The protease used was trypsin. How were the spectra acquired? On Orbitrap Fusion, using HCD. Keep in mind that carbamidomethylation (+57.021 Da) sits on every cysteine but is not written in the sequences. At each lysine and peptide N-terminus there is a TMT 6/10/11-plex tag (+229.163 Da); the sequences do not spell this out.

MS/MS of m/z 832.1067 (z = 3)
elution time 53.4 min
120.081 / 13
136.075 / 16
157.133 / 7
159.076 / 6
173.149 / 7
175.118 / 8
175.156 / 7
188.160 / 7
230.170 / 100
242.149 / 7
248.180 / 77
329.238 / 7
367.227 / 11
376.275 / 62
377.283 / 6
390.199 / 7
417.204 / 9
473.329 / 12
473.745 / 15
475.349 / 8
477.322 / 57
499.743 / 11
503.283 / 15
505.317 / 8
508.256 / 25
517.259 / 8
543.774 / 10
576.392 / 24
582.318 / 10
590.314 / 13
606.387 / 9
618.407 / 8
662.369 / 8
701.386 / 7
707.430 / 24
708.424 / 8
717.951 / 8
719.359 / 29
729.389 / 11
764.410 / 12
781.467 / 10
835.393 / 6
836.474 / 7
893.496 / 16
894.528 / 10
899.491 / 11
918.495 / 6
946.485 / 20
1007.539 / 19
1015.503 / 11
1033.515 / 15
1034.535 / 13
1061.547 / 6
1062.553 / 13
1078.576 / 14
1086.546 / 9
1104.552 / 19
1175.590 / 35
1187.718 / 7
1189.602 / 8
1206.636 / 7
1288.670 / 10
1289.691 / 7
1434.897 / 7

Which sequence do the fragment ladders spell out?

The precursor has m/z 832.1067 and charge 3+, which gives a neutral mass of 2493.298 Da.

y series, C-terminal residue first, counted from water plus a proton (19.018):
y1 376.275: +357.257 = K(+229.16)
y2 477.322: +101.047 = T
y3 576.392: +99.070 = V
y4 707.430: +131.038 = M
y5 836.474: +129.044 = E
y6 893.496: +57.022 = G
y7 1007.539: +114.043 = N
y8 1078.576: +71.037 = A
y9 1206.636: +128.060 = Q
Remaining mass between the last y ion and MH+: 1287.67 = an unassigned stretch

b series, N-terminal end first, starting from the mass of a proton (1.007):
b1 390.199: +389.192 = C(+57.02) with the terminal +229.16
b2 503.283: +113.084 = L/I
b3 590.314: +87.031 = S
b4 719.359: +129.045 = E
b6 946.485: +227.126 = a gap that could be A + R, or L/I + N, or Q + V
b7 1033.515: +87.030 = S
b8 1104.552: +71.037 = A
b9 1175.590: +71.038 = A
b10 1288.670: +113.080 = L/I

The steps fix CLSE{227.126}SAALQANGEMVTK, where a mass stands for residues that they leave open. L = Leu or Ile.

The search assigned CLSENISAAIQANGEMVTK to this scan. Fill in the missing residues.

227.126 = NI (calculated 227.127)
Calculated mass 2493.297 Da; observed 2493.298 Da.

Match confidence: 0.99
Marked peaks: y1 376.28, y2 477.32, y3 576.39, y4 707.43, y5 836.47, y6 893.50, y7 1007.54, y8 1078.58, y9 1206.64, b1 390.20, b2 503.28, b3 590.31, b4 719.36, b6 946.49, b7 1033.52, b8 1104.55, b9 1175.59, b10 1288.67, y8-17 1061.55, y9-17 1189.60, b7-18 1015.50, b8-18 1086.55, a6 918.50, int(SA) 159.08, int(IQ) 242.15, intact tag 230.17